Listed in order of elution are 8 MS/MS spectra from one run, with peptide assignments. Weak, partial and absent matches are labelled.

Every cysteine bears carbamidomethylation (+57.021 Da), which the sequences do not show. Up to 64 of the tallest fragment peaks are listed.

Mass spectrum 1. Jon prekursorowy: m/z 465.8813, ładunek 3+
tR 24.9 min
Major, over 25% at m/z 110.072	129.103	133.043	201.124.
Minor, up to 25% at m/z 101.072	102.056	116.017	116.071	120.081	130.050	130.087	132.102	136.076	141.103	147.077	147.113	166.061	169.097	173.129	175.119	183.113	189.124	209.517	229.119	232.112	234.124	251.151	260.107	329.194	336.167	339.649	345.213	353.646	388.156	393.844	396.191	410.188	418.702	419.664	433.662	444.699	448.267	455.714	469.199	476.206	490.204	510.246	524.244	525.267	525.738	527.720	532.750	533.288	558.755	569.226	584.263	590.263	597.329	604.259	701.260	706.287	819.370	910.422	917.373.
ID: DLLHCRDHCVA - 0.99
Modified residues: only the fixed ones | Elemental formula: C56H90N20O18S2 | Precursor error: +2.7 ppm | Cleavages seen: 6 of 10 | Residues whose order the peaks leave open: D1-L2, C5-D7, V10-A11
Fragment assignments:
- a2, 201.124
- immonium H, 110.072
- immonium C(cam), 133.043
- b2, 229.119
- b8^2, 524.244
- y8^2, 527.720
- b7^2, 455.714
- int(HCRD), 569.226
- b7, 910.422
- y7, 917.373
- y9^2, 584.263
- b9^2, 604.259
- y2, 189.124

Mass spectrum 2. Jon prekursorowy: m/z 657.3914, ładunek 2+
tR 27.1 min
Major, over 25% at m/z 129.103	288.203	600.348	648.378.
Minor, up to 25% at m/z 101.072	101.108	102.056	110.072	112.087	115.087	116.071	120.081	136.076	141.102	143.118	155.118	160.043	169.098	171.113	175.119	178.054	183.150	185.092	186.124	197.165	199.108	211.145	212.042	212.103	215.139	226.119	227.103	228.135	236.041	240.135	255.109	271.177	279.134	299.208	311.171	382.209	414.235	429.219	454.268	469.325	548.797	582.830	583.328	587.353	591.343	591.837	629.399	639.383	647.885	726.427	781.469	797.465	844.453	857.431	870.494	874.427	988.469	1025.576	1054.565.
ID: KLARGAEALDRL at M+1 - 0.90
Modified residues: none | Elemental formula: C56H101N19O17 | Cleavages seen: 5 of 11 | Residues whose order the peaks leave open: K1-R4, G5-E7, L9-D10
Fragment assignments:
- y2, 288.203
- p-17^2, 648.378
- b10, 1025.576
- b11^2, 591.343
- y8, 844.453
- b7, 726.427
- y5, 587.353
- y2-17, 271.177
- b4, 469.325
- p-18^2, 647.885
- y10-17, 1054.565
- immonium R-17, 112.087
- immonium E, 102.056
- b11-17^2 13C, 583.328
- b11-17^2, 582.830
- a1, 101.108
- b8, 797.465

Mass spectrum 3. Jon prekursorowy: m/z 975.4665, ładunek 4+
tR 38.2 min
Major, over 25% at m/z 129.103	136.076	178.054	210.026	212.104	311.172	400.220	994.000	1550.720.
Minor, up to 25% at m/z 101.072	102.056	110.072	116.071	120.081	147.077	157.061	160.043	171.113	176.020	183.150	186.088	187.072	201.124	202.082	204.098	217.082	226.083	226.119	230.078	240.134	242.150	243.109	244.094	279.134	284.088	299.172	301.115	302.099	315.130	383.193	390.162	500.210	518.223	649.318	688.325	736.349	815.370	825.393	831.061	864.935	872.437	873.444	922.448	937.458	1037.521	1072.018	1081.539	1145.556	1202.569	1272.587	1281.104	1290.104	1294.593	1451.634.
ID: KQAESTVNQLTIRCDELSSENSSLSSTNQGLQADNA at M+3 - 0.90
Modified residues: only the fixed ones | Elemental formula: C155H259N49O66S | Cleavages seen: 10 of 35 | Residues whose order the peaks leave open: K1-E16, S19-E20, S23-Q29, G30-L31, A33-D34, N35-A36
Fragment assignments:
- b3-17, 311.172
- b17^2, 994.000
- y2-17, 187.072
- y2, 204.098
- b16^2, 937.458
- immonium Q, 101.072
- b20^2, 1145.556
- b18^2, 1037.521
- b23-17^2, 1281.104
- y3-17, 302.099
- y5, 518.223
- immonium E, 102.056
- b2-17, 240.134
- y4, 390.162
- int(QGL), 299.172
- y2-18, 186.088
- y5-18, 500.210
- b19-18^2, 1072.018
- y7, 688.325
- b22^3, 831.061
- int(QAD), 315.130
- y3-18, 301.115
- b21^2, 1202.569

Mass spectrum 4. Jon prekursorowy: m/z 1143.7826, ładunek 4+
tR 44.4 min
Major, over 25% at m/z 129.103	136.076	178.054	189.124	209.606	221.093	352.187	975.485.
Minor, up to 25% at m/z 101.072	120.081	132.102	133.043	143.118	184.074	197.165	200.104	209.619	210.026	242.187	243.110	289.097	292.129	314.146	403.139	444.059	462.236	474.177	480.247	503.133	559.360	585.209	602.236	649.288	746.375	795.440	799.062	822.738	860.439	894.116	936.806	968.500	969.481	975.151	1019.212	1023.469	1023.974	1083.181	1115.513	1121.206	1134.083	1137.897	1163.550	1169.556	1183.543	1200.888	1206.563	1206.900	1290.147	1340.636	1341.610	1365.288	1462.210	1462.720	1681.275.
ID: KLFGLANGNRCYCGNEIIRGTALTQDYCNQQCQNAQYGL at M+3 - 0.45 or KLFGLAN[Deamidated]GNRCYCGNEIIRGTALTQDYCNQQCQNAQYGL at M+2 - 0.20 or KLFGLANGNRCYCGNEIIRGTALTQDYCN[Deamidated]QQCQNAQYGL at M+2 - 0.10
Deamidation and a 13C precursor both add about 1 Da.
Fragment assignments for the first candidate:
- immonium Y, 136.076
- b26^3 13C, 975.485
- y3, 352.187
- y2, 189.124
- b26^2 13C, 1462.720
- immonium Q, 101.072
- y4-18, 462.236
- int(QNA), 314.146
- b23^3, 860.439
- b26^3, 975.151
- y4, 480.247
- int(CNQ), 403.139
- int(CQNA), 474.177
- immonium C(cam), 133.043
- immonium F, 120.081
- y1, 132.102
- b24^3, 894.116
- b22^3, 822.738
- int(ANG), 243.110
- b2, 242.187
- b23^2, 1290.147
- b25^3, 936.806
- b26^2, 1462.210
- b30^3, 1163.550
- b19^3, 746.375
- b5, 559.360
- b21^3, 799.062

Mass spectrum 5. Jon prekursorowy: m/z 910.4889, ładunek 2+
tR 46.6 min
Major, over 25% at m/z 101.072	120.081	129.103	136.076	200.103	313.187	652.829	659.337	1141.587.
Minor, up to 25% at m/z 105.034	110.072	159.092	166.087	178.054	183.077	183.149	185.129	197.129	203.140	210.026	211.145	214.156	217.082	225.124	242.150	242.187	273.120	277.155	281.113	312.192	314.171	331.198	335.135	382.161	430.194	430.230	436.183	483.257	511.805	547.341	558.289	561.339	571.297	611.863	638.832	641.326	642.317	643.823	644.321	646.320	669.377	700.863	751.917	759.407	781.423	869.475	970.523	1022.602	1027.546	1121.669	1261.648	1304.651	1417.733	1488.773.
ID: KTAEQTPLTGNYLAQLA at M+1 - 0.99
Modified residues: none | Elemental formula: C80H131N21O27 | Cleavages seen: 11 of 16 | Residues whose order the peaks leave open: K1-E4, P7-L8, L16-A17
Fragment assignments:
- immonium Y, 136.076
- b12^2, 652.829
- y3-18, 313.187
- b6, 659.337
- b11, 1141.587
- immonium Q, 101.072
- b12, 1304.651
- b8, 869.475
- y2, 203.140
- int(PLTGNY), 646.320
- b6-18, 641.326
- y2-18, 185.129
- b11^2, 571.297
- int(TPL), 312.192
- b14, 1488.773
- y3, 331.198
- b12-17^2, 644.321
- b5, 558.289
- b9, 970.523
- int(PLTGN), 483.257
- b12-18^2, 643.823
- int(TGN), 273.120
- int(GNY), 335.135
- y3-17, 314.171
- int(TAEQ), 430.194
- b13, 1417.733
- b6-17, 642.317
- b4, 430.230
- b13-17^2, 700.863
- b10, 1027.546
- int(TGNY), 436.183

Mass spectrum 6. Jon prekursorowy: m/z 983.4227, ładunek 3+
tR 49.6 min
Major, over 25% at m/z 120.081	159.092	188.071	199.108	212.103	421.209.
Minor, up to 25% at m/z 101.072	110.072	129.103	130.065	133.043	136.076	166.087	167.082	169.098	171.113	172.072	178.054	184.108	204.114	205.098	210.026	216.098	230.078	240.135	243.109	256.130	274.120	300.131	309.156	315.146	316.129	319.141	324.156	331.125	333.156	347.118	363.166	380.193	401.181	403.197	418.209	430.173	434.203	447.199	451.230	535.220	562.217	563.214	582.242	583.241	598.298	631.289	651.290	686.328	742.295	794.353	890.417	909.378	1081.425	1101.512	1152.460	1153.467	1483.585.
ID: KGLCGDYDGDATNDFGSAPNPAAFGNQW at M+3 - 0.45 or KGLCGDYDGDATN[Deamidated]DFGSAPNPAAFGNQW at M+2 - 0.45
Deamidation and a 13C precursor both add about 1 Da.
Fragment assignments for the first candidate:
- immonium F, 120.081
- immonium W, 159.092
- y2-18, 315.146
- y1, 205.098
- int(PAA), 240.135
- immonium Y, 136.076
- int(TND), 331.125
- int(PNPAA), 451.230
- int(APNP), 380.193
- y2-17, 316.129
- b10, 1081.425
- y8, 890.417
- y3, 447.199
- b2-17, 169.098
- b11 13C, 1153.467
- b11, 1152.460
- y2, 333.156
- y10, 1101.512
- int(FGSA), 363.166
- immonium Q, 101.072
- y5, 651.290
- immonium C(cam), 133.043
- b8, 909.378
- b7, 794.353
- y3-17, 430.173
- int(PNP), 309.156
- int(PNPAAF), 598.298
- int(GNQ), 300.131
- int(SAP), 256.130
- b6, 631.289
- int(FGN), 319.141
- int(GSA), 216.098

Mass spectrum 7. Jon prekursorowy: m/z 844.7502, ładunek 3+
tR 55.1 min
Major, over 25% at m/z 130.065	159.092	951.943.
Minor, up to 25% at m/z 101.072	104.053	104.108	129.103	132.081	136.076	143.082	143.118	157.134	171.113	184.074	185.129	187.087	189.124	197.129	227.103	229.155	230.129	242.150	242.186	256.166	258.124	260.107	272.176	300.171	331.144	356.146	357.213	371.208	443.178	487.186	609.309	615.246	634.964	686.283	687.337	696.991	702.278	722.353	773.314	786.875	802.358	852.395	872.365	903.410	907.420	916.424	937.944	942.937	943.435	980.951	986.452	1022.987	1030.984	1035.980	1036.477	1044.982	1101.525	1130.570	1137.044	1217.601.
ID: KIDTNN[Deamidated]DTKVSPEEMQAWLAAVA - 0.55 or KIDTN[Deamidated]NDTKVSPEEMQAWLAAVA - 0.45
The doubt is over which residue is modified.
Fragment assignments for the first candidate:
- immonium W, 159.092
- b17^2, 951.943
- b18^2, 1044.982
- y2, 189.124
- b14^2, 786.875
- b16^2, 916.424
- b17-17^2, 943.435
- y2-18, 171.113
- immonium M, 104.053
- int(PEE), 356.146
- b15^2, 852.395
- int(LA), 185.129
- int(AW), 258.124
- b7, 802.358
- b17-18^2, 942.937
- b18-17^2, 1036.477
- int(AWL), 371.208
- b19^2, 1101.525
- b8, 903.410
- int(MQ), 260.107
- b3, 357.213
- int(SPEE), 443.178
- int(WL), 300.171
- immonium Q, 101.072
- int(WL-28), 272.176
- int(PEEMQ), 615.246
- int(PE), 227.103
- int(LAA), 256.166
- b10, 1130.570
- y3-18, 242.150
- b11^2, 609.309
- b6, 687.337
- int(PEEM), 487.186
- b13^2, 722.353
- int(PEEMQA), 686.283
- b18-18^2, 1035.980
- int(AA), 143.082
- b11, 1217.601
- b20^2, 1137.044
- b16-18^2, 907.420
- int(AW-28), 230.129
- b2, 242.186
- int(LA-28), 157.134
- int(MQA), 331.144

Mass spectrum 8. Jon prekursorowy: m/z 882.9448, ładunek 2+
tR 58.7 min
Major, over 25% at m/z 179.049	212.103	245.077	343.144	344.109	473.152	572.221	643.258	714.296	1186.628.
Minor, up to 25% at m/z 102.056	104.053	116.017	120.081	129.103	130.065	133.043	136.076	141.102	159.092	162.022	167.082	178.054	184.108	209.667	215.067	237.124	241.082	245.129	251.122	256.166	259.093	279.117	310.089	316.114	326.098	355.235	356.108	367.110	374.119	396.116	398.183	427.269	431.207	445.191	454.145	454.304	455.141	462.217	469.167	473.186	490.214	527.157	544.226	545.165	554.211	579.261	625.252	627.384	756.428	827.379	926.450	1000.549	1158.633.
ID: KAAGVTVEPFWPNMFA - 0.90
Modified residues: none | Elemental formula: C84H121N19O21S | Precursor error: +2.6 ppm | Cleavages seen: 6 of 15 | Residues whose order the peaks leave open: K1-V5, T6-V7, P9-F10, P12-M14, F15-A16
Fragment assignments:
- b11, 1186.628
- immonium F, 120.081
- immonium W, 159.092
- y5, 579.261
- b10, 1000.549
- b8, 756.428
- immonium E, 102.056
- y2, 237.124
- immonium M, 104.053
- b5, 427.269
- b7, 627.384
- a11, 1158.633

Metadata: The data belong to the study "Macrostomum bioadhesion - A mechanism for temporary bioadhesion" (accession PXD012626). Organism: Macrostomum lignano. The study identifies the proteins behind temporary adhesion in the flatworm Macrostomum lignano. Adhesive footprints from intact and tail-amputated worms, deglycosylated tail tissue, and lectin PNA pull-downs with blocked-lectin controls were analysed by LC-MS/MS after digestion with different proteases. Sample conditions: strain: DV1; material: tail tissue; extract: deglycosylated. Proteolysis: Lys-N. Acquired on Q Exactive with HCD.